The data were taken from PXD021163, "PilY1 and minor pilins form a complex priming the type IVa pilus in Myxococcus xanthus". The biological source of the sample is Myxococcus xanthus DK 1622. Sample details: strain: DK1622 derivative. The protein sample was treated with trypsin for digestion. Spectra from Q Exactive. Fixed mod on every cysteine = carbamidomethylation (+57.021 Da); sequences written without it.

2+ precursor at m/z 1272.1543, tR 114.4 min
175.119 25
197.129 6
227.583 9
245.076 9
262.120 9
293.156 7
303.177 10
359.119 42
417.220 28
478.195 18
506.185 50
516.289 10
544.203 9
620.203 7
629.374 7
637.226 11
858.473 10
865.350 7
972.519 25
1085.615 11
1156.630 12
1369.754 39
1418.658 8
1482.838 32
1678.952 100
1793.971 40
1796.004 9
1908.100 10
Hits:
1) DENFMLDPVLVNALNTQLVNQR (very strong, 99%)
Modifications: none | Precursor mass error: +3.6 ppm | Intensity explained: 90% | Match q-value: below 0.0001 | Source protein: Uncharacterized protein (MXAN_3053, Q1D7W2) | Precursor neutral mass: 2542.294 Da | Order not fixed by the main ion series: D1-E2, P8-V9, V11-N12, T16-Q17
Assigned peaks: 175.119 [y1]; 303.177 [y2]; 417.220 [y3]; 516.289 [y4]; 629.374 [y5]; 858.473 [y7]; 972.519 [y8]; 1085.615 [y9]; 1156.630 [y10]; 1369.754 [y12]; 1482.838 [y13]; 1678.952 [y15]; 1793.971 [y16]; 245.076 [b2]; 359.119 [b3]; 506.185 [b4]; 637.226 [b5]; 620.203 [b5-NH3]; 478.195 [a4]; 197.129 [int(PV)]; 262.120 [int(NF)]